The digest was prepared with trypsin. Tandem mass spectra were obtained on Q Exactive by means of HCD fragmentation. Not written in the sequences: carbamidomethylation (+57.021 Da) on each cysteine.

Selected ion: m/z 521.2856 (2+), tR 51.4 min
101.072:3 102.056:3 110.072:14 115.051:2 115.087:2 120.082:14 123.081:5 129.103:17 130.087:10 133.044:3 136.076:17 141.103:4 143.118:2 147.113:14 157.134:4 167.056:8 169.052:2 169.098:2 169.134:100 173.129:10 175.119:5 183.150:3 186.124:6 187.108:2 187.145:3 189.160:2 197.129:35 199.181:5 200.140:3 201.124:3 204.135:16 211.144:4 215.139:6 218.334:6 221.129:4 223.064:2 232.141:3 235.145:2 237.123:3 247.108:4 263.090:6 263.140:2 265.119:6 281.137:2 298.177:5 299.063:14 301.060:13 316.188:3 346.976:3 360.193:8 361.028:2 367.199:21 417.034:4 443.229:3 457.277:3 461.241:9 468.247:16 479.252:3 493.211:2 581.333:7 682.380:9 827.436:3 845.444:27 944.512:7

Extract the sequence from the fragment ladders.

Since the precursor at m/z 521.2856 has charge 2+, its neutral mass is 1040.557 Da.

y ladder from the C-terminus, baseline water + proton = 19.018:
y1 147.113: +128.095 = K
y2 204.135: +57.022 = G
y3 367.199: +163.064 = Y
y4 468.247: +101.048 = T
y5 581.333: +113.086 = L/I
y6 682.380: +101.047 = T
y7 845.444: +163.064 = Y
y8 944.512: +99.068 = V
The whole peptide (MH+) lies 97.05 above the last y ion, matching P

Start at 1.007 (a proton) and follow the b series from the N-terminus:
b2 197.129: +196.122 = a gap that could be P + V
b3 360.193: +163.064 = Y
b4 461.241: +101.048 = T

Match = PVYTLTYGK, mass (calc.) = 1040.554 Da. The mass differences alone cannot distinguish L from I.

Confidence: 0.99
Matched peaks: 129.103 = y1-H2O, 130.087 = y1-NH3, 136.076 = immonium Y, 147.113 = y1, 169.134 = a2, 186.124 = y2-H2O, 187.108 = y2-NH3, 187.145 = TL-CO internal, 197.129 = b2, 204.135 = y2, 215.139 = TL internal, 235.145 = VY-CO internal, 237.123 = YT-CO internal, 247.108 = YT-H2O internal, 263.140 = VY internal, 265.119 = YT internal, 298.177 = TLT-H2O internal, 316.188 = TLT internal, 360.193 = b3, 367.199 = y3, 443.229 = b4-H2O, 461.241 = b4, 468.247 = y4, 479.252 = YTLT internal, 581.333 = y5, 682.380 = y6, 827.436 = y7-H2O, 845.444 = y7, 944.512 = y8